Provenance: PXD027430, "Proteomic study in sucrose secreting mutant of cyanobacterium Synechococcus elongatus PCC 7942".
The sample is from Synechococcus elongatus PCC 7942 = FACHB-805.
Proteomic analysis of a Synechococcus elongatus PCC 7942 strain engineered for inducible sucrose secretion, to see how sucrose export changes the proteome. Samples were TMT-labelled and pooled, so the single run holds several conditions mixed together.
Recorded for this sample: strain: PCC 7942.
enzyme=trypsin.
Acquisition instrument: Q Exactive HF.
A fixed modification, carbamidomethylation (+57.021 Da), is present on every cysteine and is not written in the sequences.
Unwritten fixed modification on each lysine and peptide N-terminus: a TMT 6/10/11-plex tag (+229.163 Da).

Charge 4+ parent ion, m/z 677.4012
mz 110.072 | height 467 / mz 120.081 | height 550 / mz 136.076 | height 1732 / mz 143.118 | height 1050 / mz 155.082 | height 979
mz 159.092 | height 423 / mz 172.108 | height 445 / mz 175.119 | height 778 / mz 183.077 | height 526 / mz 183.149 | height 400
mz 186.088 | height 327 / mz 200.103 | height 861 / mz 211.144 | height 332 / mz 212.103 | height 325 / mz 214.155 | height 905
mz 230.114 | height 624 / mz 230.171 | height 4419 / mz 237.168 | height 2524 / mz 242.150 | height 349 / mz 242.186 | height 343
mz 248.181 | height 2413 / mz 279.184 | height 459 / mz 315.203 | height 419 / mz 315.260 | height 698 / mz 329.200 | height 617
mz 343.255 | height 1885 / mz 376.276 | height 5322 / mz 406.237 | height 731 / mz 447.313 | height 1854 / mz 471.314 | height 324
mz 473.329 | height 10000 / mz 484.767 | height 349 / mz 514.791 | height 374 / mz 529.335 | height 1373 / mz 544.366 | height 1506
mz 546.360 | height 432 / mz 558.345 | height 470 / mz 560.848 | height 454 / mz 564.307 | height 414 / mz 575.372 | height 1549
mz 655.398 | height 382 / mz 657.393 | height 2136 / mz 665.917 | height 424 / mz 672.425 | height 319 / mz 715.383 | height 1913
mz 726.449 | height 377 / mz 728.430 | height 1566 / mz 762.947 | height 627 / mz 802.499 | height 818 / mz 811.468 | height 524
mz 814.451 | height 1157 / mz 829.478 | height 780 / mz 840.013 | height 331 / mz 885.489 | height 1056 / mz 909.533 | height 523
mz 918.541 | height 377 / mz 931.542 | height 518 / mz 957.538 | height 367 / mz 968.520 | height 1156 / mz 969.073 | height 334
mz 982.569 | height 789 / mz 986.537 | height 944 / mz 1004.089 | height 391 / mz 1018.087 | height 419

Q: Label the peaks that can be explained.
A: 159.092 imm. W, 172.108 int(QA-CO), 183.149 int(PL-CO), 186.088 int(AN), 200.103 int(QA), 211.144 int(PL), 212.103 int(TQ-H2O), 230.114 int(TQ), 230.171 tag ion, 237.168 y2++, 315.260 a1+, 343.255 b1+, 376.276 y1+, 473.329 y2+, 529.335 b2+, 544.366 y3+, 655.398 y4-NH3+, 657.393 b3+, 672.425 y4+, 726.449 y11++, 728.430 b4+, 762.947 b11++, 811.468 b12++, 829.478 b5+, 840.013 y13++, 909.533 b14-H2O++, 918.541 b14++, 957.538 b6+, 982.569 b15++, 1018.087 b16++

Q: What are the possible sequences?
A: LWQATQANLLRPLTQAQAPK
Posterior probability: 0.99
Close rivals: none
Likely co-fragmented peptide: LQEDVATIEGGIQAK/3 at m/z 677.39, with 447.313 y2+, 471.314 b2+, 575.372 y3+, 715.383 b4+, 802.499 y6+, 814.451 b5+, 885.489 b6+, 931.542 y7+, 986.537 b7+